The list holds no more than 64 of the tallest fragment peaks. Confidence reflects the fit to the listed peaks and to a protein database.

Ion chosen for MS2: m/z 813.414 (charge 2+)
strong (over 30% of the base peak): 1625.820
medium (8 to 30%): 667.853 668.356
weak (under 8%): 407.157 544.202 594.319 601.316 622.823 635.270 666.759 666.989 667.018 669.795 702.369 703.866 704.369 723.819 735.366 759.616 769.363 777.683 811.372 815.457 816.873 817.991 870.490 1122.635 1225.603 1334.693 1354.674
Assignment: (cam)-YAPDGHLITLSEPR [very weak, 35%]
Neutral mass: 1624.813 Da
Peaks accounted for: y5 = 601.316, y6 = 702.369, y7 = 815.457, y10 = 1122.635, y12 = 1334.693, y12++ = 667.853, b7 = 811.372, b11 = 1225.603, b12 = 1354.674, p = 1625.820, y12++ iso1 = 668.356

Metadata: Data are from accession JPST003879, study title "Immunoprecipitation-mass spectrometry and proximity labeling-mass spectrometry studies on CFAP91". This sample is of Mus musculus origin. Recorded for this sample: method: nanoLC-MS/MS, timsTOF Pro. Cleavage enzyme: trypsin.